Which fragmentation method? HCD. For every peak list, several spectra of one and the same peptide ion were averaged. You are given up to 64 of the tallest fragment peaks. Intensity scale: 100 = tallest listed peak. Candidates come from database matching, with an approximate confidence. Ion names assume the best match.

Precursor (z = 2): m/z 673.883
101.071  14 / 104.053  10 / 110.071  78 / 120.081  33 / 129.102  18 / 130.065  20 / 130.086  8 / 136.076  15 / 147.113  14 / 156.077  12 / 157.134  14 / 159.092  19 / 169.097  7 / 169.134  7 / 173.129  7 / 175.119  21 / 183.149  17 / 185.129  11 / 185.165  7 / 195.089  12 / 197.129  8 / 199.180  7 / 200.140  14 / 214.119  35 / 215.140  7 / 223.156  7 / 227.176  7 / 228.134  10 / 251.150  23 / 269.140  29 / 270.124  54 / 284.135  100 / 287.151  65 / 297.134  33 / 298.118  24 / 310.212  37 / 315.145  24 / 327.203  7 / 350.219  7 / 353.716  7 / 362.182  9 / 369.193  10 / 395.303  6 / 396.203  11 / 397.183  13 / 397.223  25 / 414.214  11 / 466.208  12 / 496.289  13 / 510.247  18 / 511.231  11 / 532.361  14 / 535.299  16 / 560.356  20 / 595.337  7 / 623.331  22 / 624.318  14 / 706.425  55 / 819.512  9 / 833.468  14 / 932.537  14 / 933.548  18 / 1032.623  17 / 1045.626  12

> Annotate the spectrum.
101.071 is a1; 110.071 is immonium H; 159.092 is immonium W; 195.089 is HG internal; 200.140 is NL-CO internal; 214.119 is VN internal; 223.156 is LH-CO internal; 228.134 is NL internal; 251.150 is LH internal; 284.135 is y3; 287.151 is a2; 297.134 is b2-H2O; 298.118 is b2-NH3; 310.212 is PLV internal; 315.145 is b2; 327.203 is VNL internal; 350.219 is VLH internal; 353.716 is y7++; 396.203 is b3-H2O; 397.183 is b3-NH3; 397.223 is y4; 414.214 is b3; 496.289 is y5; 510.247 is b4-H2O; 511.231 is b4-NH3; 560.356 is PLVLH internal; 623.331 is b5-H2O; 624.318 is b5-NH3; 706.425 is y7; 819.512 is y8; 833.468 is b7-H2O; 932.537 is b8-H2O; 933.548 is y9; 1032.623 is y10; 1045.626 is b9-H2O

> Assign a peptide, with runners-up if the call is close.
QWVNLPLVLHGA (confident, 99%)

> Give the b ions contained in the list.
b2 and b3.

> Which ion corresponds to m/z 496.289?
The annotation at m/z 496.289 is y5, which stands for the last 5 residues (VLHGA), charge 1+.